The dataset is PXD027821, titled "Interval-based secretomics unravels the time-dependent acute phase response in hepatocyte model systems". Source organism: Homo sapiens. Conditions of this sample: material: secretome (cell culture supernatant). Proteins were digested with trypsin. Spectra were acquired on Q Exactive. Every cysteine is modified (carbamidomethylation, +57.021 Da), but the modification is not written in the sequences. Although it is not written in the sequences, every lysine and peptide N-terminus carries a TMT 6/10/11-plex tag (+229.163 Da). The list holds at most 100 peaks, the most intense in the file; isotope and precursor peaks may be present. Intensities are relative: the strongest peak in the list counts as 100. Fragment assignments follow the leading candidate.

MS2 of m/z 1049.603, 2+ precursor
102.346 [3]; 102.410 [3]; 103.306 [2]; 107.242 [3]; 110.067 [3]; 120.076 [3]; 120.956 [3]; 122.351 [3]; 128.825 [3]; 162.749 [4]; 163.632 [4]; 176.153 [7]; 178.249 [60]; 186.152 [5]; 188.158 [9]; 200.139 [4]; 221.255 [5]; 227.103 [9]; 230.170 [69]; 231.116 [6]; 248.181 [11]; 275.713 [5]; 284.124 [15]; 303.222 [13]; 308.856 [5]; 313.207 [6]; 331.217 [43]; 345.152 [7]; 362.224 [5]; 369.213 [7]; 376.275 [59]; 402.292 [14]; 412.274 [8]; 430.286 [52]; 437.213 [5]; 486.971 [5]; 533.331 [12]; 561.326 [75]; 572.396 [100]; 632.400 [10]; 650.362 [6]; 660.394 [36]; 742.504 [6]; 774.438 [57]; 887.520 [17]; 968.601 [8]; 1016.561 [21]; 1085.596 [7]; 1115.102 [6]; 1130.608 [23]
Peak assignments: 227.103 [int PE], 230.170 [whole tag], 231.116 [int VM], 284.124 [int PEG], 303.222 [a1], 331.217 [b1], 376.275 [y1], 402.292 [a2], 412.274 [b2-H2O], 430.286 [b2], 533.331 [a3], 561.326 [b3], 572.396 [y3], 632.400 [a4], 660.394 [b4], 742.504 [y5], 774.438 [b5], 887.520 [b6], 968.601 [y7], 1016.561 [b7], 1130.608 [b8]
Possible peptides:
#1 TVMVNIENPEGIPVK: 0.99
Chemical formula: C88[13C]8H162N20[15N]2O27S
Calculated monoisotopic mass: 2097.1910 Da
Explained intensity: 77%
Backbone bonds with an ion: 11 of 14
Protein: Complement C3 (C3, P01024)
Residues: 162-176